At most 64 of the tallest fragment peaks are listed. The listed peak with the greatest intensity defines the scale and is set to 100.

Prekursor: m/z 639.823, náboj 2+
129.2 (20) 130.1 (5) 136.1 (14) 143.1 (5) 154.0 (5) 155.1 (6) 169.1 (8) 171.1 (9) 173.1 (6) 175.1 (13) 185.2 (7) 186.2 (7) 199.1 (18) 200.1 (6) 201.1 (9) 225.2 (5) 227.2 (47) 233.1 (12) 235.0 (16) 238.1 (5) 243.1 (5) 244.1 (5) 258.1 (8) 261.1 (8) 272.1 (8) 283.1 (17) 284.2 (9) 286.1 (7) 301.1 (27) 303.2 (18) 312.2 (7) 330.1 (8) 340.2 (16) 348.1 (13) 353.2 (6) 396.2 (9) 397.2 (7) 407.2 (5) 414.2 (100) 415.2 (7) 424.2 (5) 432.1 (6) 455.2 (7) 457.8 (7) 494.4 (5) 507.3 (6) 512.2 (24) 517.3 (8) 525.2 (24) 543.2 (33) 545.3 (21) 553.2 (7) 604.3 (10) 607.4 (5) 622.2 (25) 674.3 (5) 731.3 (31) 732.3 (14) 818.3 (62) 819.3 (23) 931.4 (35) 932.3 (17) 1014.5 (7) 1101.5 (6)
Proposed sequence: LSM[+15.9949]LSGELEQR
Chance of being right: 0.99
Modifications: oxidation on M3
Chemical formula: C52H91N15O20S
Theoretical neutral mass: 1277.6286 Da
Explained intensity: 43%
Cleavages seen: 9 of 10
Source protein: Coiled-coil domain-containing protein 92 (Ccdc92, Q8VDN4)
Residues: 124-134
Protein's organism: Mus musculus
Measured neutral mass: 1277.631 Da
Order not shown by the fragments: L1-S2
Fragment ions:
- a2, 173.1
- y1, 175.1
- b2, 201.1
- y2-NH3, 286.1
- y2, 303.2
- b3-H2O, 330.1
- b3, 348.1
- y3-H2O, 414.2
- y3, 432.1
- y4, 545.3
- y5, 674.3
- y6, 731.3
- y6 iso1, 732.3
- y7, 818.3
- y7 iso1, 819.3
- y8, 931.4
- y8 iso1, 932.3

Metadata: Organism: Mus musculus. The sample: material: spinal cord lysate; extract: SDS-PAGE gel slice, in-gel trypsin digest. Instrument of acquisition: Orbitrap Fusion Lumos. The fragment scans are low resolution (about ±0.5 m/z).